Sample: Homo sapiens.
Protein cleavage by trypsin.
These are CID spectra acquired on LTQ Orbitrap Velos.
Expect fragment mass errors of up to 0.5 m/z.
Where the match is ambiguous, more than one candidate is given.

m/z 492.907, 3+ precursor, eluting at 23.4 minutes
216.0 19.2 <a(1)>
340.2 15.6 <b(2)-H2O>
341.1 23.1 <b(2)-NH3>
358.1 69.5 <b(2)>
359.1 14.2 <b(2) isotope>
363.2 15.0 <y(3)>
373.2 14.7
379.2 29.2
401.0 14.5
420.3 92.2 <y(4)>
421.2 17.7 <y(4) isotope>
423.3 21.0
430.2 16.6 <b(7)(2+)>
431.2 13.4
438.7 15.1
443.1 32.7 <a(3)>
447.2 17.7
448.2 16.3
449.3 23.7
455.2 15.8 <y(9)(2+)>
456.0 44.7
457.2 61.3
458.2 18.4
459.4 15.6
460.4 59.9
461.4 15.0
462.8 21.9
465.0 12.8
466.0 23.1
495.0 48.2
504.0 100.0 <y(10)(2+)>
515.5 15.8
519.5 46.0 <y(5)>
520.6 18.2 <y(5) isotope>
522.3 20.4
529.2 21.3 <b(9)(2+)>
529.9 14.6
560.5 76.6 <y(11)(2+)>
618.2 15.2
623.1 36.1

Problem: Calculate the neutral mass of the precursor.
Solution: 1475.699 Da, i.e. (m/z − 1.00728) × 3.

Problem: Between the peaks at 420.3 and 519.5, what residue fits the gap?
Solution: It works out to 99.2, which fits valine (V) (residue mass 99.1).

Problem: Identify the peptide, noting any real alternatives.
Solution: {"Y[+79.9663]NIPHGPVVGSTR": 0.99}

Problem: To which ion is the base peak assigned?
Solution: It is y(10)(2+) at m/z 504.0: the last 10 residues (PHGPVVGSTR), charge 2+.

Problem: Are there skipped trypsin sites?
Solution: Count: 0.